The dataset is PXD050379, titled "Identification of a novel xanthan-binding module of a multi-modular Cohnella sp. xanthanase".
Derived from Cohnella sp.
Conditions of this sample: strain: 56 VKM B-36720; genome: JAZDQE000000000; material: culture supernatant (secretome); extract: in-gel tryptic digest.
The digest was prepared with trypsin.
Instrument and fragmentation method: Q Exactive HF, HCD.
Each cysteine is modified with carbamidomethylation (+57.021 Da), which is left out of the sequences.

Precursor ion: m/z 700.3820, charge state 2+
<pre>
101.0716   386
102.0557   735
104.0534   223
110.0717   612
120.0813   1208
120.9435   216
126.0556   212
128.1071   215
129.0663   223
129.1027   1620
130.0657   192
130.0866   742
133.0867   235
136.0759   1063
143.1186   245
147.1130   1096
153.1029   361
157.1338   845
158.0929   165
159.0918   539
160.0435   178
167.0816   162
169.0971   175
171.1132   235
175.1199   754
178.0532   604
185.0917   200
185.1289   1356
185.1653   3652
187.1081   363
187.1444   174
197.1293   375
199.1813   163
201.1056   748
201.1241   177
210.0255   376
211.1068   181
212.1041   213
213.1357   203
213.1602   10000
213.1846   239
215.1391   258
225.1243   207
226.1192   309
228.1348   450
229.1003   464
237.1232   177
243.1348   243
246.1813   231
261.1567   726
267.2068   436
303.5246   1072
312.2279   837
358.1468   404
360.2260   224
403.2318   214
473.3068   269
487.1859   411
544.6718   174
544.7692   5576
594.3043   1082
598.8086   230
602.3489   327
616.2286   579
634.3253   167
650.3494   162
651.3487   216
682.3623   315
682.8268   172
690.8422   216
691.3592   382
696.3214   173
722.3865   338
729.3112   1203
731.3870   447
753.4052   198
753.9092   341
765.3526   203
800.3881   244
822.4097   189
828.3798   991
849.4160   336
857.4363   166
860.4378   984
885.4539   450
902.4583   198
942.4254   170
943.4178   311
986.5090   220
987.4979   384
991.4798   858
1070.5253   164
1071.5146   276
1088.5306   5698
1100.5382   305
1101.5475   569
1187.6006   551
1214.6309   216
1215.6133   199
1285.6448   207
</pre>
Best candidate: VLVPMEEELVNK
Probability: 65%
Alternative assignments: VLVPMEEEIVNK (prob. 30%)
Fragment annotation, taking the likeliest candidate:
147.1130	y1+
261.1567	y2+
360.2260	y3+
473.3068	y4+
602.3489	y5+
860.4378	y7+
991.4798	y8+
1088.5306	y9+
544.7692	y9++
1187.6006	y10+
594.3043	y10++
213.1602	b2+
312.2279	b3+
129.1027	y1-H2O+
130.0866	y1-NH3+
1070.5253	y9-H2O+
1071.5146	y9-NH3+
651.3487	b6-H2O+
185.1653	a2+
197.1293	internal-VP
201.1056	internal-PM-CO
215.1391	internal-EL-CO
225.1243	internal-EL-H2O
229.1003	internal-PM
243.1348	internal-EL
358.1468	internal-PME
487.1859	internal-PMEE
616.2286	internal-PMEEE
729.3112	internal-PMEEEL
102.0557	imm E
104.0534	imm M